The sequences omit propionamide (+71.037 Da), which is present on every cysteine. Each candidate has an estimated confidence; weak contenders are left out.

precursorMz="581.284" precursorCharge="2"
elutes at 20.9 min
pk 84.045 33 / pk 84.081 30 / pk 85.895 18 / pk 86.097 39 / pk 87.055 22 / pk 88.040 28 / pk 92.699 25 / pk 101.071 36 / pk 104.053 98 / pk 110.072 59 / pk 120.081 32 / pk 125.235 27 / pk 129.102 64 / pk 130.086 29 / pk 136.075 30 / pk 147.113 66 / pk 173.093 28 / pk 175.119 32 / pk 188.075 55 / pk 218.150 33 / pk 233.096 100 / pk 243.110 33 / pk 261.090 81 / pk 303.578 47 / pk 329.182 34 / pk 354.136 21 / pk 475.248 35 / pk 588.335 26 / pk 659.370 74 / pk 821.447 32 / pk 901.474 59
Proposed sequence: MENQALQEAK
Probability correct: 0.99
PTMs: none
Matched intensity: 67%
Backbone bonds with an ion: 6 of 9
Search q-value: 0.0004
Protein match: Brefeldin A-inhibited guanine nucleotide-exchange protein 1 (ARFGEF1, O46382)
Location: 209-218
Measured neutral mass: 1160.553 Da
Residues the ladder does not order: M1-E2, N3-Q4, Q7-E8
Identified fragments: 147.113 (y1), 218.150 (y2), 475.248 (y4), 588.335 (y5), 659.370 (y6), 901.474 (y8), 261.090 (b2), 129.102 (y1-H2O), 130.086 (y1-NH3), 329.182 (y3-H2O), 233.096 (a2), 243.110 (internal-NQ), 84.045 (imm E-H2O), 84.081 (imm K-NH3), 86.097 (imm L/I), 87.055 (imm N), 101.071 (imm Q), 104.053 (imm M)

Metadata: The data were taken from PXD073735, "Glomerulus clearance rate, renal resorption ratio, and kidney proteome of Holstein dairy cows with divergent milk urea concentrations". Organism of origin: Bos taurus. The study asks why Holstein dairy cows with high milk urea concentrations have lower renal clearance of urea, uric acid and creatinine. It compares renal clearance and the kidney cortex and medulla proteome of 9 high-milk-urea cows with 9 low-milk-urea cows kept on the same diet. Sample conditions: strain: German Holstein; material: kidney cortex and medulla; medium: total mixed ration, 15% crude protein. The proteins had been digested by trypsin. Note that the instrument was Q Exactive HF.